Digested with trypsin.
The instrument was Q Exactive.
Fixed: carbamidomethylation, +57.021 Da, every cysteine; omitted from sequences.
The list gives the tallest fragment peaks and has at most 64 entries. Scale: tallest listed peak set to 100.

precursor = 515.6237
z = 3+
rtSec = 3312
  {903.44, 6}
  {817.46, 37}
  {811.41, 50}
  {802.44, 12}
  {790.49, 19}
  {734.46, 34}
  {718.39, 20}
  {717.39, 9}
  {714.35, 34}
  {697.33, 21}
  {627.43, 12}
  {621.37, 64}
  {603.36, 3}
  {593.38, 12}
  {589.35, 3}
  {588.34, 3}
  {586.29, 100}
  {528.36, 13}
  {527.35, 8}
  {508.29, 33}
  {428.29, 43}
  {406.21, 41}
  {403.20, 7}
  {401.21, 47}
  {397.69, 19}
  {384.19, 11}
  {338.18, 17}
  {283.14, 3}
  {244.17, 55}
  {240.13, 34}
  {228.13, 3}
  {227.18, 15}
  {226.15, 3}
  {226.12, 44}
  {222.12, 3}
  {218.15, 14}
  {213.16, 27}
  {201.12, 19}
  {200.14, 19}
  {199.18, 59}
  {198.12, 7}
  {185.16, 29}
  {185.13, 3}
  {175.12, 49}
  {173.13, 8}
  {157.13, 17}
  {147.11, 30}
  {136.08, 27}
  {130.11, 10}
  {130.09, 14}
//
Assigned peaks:
m/z 175.12: y(1)
m/z 401.21: y(3)
m/z 586.29: y(5)
m/z 714.35: y(6)
m/z 811.41: y(7)
m/z 406.21: y(7)++
m/z 185.13: b(2)
m/z 338.18: b(3)
m/z 508.29: b(5)
m/z 621.37: b(6)
m/z 734.46: b(7)
m/z 384.19: y(3)-NH3
m/z 697.33: y(6)-NH3
m/z 397.69: y(7)-NH3++
m/z 603.36: b(6)-H2O
m/z 157.13: a(2)
m/z 593.38: a(6)
m/z 198.12: internal PQ-CO
m/z 199.18: internal LL-CO
m/z 226.12: internal PQ
m/z 227.18: internal LL
m/z 283.14: internal PQG
ID: IAH(ox)LGLLPQGQPER
Probability correct: 70%
Other candidates: n/a